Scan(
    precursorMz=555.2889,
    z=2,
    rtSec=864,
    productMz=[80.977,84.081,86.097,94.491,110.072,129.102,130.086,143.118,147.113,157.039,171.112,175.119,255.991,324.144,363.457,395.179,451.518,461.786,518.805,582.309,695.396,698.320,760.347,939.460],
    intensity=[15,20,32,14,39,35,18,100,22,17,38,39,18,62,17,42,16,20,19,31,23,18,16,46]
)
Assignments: 175.119 y1, 582.309 y5, 695.396 y6, 939.460 y8, 171.112 b2, 143.118 a2, 86.097 imm(L/I), 110.072 imm(H)
Interpretation: AVEDLAQAHR 90%
Modified residues: none; Chemical formula: C46H76N16O16; Monoisotopic mass: 1108.5625 Da; Precursor mass error: +0.7 ppm; Backbone bonds with an ion: 4 of 9; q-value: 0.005; Organism: Aspergillus brasiliensis; Order not fixed by the main ion series: A1-V2, E3-D4, A6-H9

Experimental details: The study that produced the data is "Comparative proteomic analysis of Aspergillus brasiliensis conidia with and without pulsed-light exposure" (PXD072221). This one is from Aspergillus brasiliensis CBS 101740. Recorded for this sample: strain: CBS 101740; material: conidia; treatment: untreated control; dose: 0 J/cm2. Digestion was done with trypsin. The experiment used Q Exactive HF as its mass spectrometer.